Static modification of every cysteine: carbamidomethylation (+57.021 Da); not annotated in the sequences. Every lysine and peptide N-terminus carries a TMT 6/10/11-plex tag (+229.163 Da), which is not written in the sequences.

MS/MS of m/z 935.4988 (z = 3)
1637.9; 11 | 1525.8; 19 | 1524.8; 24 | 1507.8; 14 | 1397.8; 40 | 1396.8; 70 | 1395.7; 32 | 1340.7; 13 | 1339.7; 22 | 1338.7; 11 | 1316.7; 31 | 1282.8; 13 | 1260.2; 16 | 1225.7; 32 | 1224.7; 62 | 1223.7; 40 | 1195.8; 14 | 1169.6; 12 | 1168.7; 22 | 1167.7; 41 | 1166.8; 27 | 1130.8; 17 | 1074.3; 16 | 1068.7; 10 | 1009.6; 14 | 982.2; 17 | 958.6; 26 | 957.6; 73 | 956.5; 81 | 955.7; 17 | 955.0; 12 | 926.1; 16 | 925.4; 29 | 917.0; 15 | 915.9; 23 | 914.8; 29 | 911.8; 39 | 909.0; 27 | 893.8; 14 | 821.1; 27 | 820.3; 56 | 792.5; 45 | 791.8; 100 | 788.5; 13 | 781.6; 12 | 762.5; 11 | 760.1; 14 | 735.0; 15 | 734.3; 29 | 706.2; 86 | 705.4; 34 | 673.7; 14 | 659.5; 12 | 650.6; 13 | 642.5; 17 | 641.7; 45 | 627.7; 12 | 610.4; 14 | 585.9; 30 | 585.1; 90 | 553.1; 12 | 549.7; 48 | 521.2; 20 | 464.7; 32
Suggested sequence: AATHGLM[+15.9949]LGALQGDGPLPAELEELR (firm)
PTMs: oxidation on M7 | Formula: C119[13C]4H203N32[15N]O39S | Mass error: +0.2 ppm | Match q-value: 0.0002 | Protein: RUS family member 1 (RUSF1, Q96GQ5) | Taxon: Homo sapiens | Measured neutral mass: 2803.475 Da | Stretches of unproven order: A1-H4, G5-M7, P16-L17, P18-A19, L21-R25
Fragment matches: 659.5 [y5], 788.5 [y6 +E], 956.5 [y8 +PA], 1223.7 [y11 +GPL], 1338.7 [y12 +D], 1395.7 [y13 +G], 610.4 [b4], 464.7 [b7^2 +GLM[+15.9949]], 521.2 [b8^2 +L], 549.7 [b9^2 +G], 585.1 [b10^2 +A], 641.7 [b11^2 +L], 705.4 [b12^2 +Q], 734.3 [b13^2 +G], 791.8 [b14^2 +D], 820.3 [b15^2 +G], 925.4 [b17^2 +PL], 762.5 [y14^2 or b6-H2O], 1166.8 [y10 or y22^2]

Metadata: The sample comes from Homo sapiens. Experimental condition: run type: fraction series; strain: Jurkat; material: cells; health: T-cell acute lymphoblastic leukemia cell line; time: 4 hours; tmt channels: vehicle (DMSO) x3, ALV1 1 µM, ALV2 1 µM; fraction: 22. Protease for the digest: trypsin. Peptides were fragmented with CID and the spectra were recorded on Orbitrap Fusion Lumos. Fragments were measured at unit resolution, so match them within 0.5 m/z.